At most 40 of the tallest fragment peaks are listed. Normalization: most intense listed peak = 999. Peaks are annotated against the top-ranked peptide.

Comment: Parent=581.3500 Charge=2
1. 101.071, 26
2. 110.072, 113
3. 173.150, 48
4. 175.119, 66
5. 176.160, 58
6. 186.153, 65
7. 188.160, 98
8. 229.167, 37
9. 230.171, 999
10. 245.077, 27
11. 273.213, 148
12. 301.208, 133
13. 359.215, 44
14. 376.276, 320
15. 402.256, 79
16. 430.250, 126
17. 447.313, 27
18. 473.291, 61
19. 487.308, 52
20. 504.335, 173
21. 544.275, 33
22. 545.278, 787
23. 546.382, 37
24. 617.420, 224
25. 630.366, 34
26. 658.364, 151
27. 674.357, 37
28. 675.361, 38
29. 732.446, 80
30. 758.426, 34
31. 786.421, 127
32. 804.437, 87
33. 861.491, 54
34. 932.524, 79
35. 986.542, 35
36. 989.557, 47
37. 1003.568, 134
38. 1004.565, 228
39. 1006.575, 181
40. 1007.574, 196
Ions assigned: 376.276 y_1, 447.313 y_2, 617.420 y_4, 732.446 y_5, 861.491 y_6, 301.208 b_1, 430.250 b_2, 545.278 b_3, 786.421 b_6, 273.213 a_1, 402.256 a_2, 758.426 a_6, 230.171 cleaved tag
Proposed peptide: (tmt)-AEDVAAK(tmt) (confidence 95%)
PTMs: a TMT 6/10/11-plex tag on the N-terminus and a TMT 6/10/11-plex tag on K7; Precursor mass error: +4.1 ppm; Matched intensity: 59%; Stretches of unproven order: V4-A5

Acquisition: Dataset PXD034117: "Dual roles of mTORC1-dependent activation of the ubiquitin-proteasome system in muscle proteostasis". The biological material was derived from Mus musculus. Conditions of this sample: material: skeletal muscle. The peptides result from digestion with trypsin. Instrument used: Q Exactive HF.